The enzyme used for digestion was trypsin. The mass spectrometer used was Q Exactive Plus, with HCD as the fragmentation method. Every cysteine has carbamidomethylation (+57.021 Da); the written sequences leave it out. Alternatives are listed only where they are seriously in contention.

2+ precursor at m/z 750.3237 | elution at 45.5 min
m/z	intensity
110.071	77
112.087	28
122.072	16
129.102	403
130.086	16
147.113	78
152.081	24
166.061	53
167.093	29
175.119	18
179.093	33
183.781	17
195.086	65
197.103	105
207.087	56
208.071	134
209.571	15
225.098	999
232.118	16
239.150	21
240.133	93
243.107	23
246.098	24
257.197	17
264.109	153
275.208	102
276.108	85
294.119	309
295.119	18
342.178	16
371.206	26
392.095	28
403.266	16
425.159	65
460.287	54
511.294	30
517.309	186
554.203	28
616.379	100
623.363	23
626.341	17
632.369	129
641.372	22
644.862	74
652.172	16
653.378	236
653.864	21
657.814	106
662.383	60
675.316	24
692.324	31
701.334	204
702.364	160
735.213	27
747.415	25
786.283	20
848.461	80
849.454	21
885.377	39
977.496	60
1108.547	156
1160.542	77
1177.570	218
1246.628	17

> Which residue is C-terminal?
The residue is lysine (K).

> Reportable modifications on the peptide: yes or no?
Yes, the peptide bears phosphorylation on S3.

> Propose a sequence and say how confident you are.
1. SHS(ph)METMVGGQKK [secure, 99%]

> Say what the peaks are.
  110.07 imm(H)
  129.10 y1-18
  130.09 y1-17
  147.11 y1
  197.10 a2
  207.09 b2-18
  225.10 b2
  243.11 int GGQ
  257.20 y2-18
  275.21 y2
  294.12 b3-98
  342.18 int VGGQ
  371.21 int GGQK
  392.10 b3
  403.27 y3
  425.16 b4-98
  460.29 y4
  517.31 y5
  554.20 b5-98
  616.38 y6
  652.17 b5
  657.81 y12-98(2+)
  701.33 precursor-98(2+)
  735.21 b6-18
  747.42 y7
  786.28 b7-98
  848.46 y8
  977.50 y9
  1108.55 y10
  1177.57 y11-98